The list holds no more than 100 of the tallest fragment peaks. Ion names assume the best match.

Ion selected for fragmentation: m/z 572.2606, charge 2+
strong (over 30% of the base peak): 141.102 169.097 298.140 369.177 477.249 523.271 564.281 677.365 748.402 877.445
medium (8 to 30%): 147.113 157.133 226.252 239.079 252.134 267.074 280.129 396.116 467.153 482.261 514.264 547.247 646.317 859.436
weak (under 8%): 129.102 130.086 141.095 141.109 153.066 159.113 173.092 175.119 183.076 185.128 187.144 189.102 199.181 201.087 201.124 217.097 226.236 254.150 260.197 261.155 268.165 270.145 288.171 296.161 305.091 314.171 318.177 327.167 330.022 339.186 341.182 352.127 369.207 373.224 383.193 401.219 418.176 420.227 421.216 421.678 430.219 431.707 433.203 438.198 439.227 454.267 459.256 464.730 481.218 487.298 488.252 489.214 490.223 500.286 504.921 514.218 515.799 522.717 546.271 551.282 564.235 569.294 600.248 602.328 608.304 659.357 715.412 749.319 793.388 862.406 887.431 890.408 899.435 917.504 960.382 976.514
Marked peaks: y1 +K 147.11 | y2 +L 260.20 | y3 +C[+57.0215] 420.23 | y4 +G 477.25 | y5 +S 564.28 | y6 +L 677.37 | y6++ 339.19 | y7 +A 748.40 | y8 +E 877.45 | y8++ 439.23 | y9 +V 976.51 | b2 +S[+79.9663]V 267.07 | b3 +E 396.12 | b4 +A 467.15 | y1-H2O 129.10 | y1-NH3 130.09 | y5-H2O 546.27 | y6-H2O 659.36 | y8-H2O 859.44 | y8-H2O++ 430.22 | b2-H3PO4 169.10 | b3-H3PO4 298.14 | b4-H3PO4 369.18 | b5-H3PO4 482.26 | b6-H3PO4 569.29 | b9-H3PO4 899.44 | a2 239.08 | prec-H3PO4++ 523.27 | int(AL-CO) 157.13 | int(EA-CO) 173.09 | int(EA-H2O) 183.08 | int(AL) 185.13 | int(EA) 201.09 | int(LS) 201.12 | int(EAL-H2O) 296.16 | int(SGC[+57.0215]) 305.09 | int(EAL) 314.17 | int(LSGC[+57.0215]) 418.18
What it could be: {"S[+79.9663]VEALSGC[+57.0215]LK": "firm, 99%"}
PTMs: phosphorylation on S1 and carbamidomethylation on C8
Chemical formula: C44H79N12O19PS
Share of listed intensity explained: 73%
Cleavages seen: 9 of 9
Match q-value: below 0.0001
Measured neutral mass: 1142.507 Da
Order not shown by the fragments: none

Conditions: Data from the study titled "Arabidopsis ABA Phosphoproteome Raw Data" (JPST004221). Organism of origin: Arabidopsis thaliana. Recorded for this sample: strain: Col-0; genotype: wild type; material: root; treatment: abscisic acid (ABA); dose: 50 µM; time: 0 min; extract: phosphopeptide enrichment (HAMMOC). The peptides come from proteins digested with trypsin. MS/MS on Q Exactive, fragmentation by HCD.